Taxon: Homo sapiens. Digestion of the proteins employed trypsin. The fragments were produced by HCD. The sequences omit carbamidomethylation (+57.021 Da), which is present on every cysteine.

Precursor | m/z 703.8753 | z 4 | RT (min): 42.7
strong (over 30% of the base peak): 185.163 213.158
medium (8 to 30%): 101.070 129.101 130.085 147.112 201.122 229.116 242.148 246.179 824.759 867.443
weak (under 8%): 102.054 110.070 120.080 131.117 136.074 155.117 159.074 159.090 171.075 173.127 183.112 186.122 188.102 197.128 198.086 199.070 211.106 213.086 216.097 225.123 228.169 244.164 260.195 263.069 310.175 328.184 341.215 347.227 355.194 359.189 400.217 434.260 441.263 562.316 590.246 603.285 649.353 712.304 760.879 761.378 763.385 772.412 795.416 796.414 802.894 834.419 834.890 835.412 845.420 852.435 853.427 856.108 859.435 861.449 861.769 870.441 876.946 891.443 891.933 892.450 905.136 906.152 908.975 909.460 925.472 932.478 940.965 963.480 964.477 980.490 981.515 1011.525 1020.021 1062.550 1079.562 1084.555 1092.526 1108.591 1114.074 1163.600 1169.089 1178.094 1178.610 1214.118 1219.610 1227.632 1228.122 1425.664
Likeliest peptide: VLQSALAAIRHARWFEENASQSTVK (prob. 99%)
Modifications: none
Formula: C124H198N38O37
Theoretical neutral mass: 2811.4780 Da
Precursor mass error: -2.1 ppm
Bond coverage: 13 of 24
Protein: Interleukin enhancer-binding factor 2 (ILF2, Q12905)
Protein's organism: Homo sapiens
Neutral mass: 2811.472 Da
Interpreted peaks: immonium Q (101.07) | immonium E (102.05) | immonium H (110.07) | immonium F (120.08) | y(1)-H2O+ (129.10) | y(1)-NH3+ (130.09) | y(1)+ (147.11) | internal SA (159.07) | immonium W (159.09) | internal TV-CO (173.13) | internal TV-H2O (183.11) | a(2)+ (185.16) | internal QS-CO (188.10) | internal QS-H2O (198.09) | internal TV (201.12) | b(2)+ (213.16) | internal QS (216.10) | y(2)-H2O+ (228.17) | internal LQ (242.15) | y(2)+ (246.18) | b(3)+ (341.22) | y(3)+ (347.23) | internal LQSA (400.22) | y(4)+ (434.26) | y(5)+ (562.32) | y(6)+ (649.35) | y(22)+++ (824.76) | y(8)+ (834.42) | y(23)+++ (867.44) | y(24)+++ (905.14) | y(9)+ (963.48) | y(16)-H2O++ (964.48) | b(17)-NH3++ (981.52) | y(10)+ (1092.53) | y(22)-H2O++ (1227.63) | y(22)-NH3++ (1228.12) | y(12)+ (1425.66)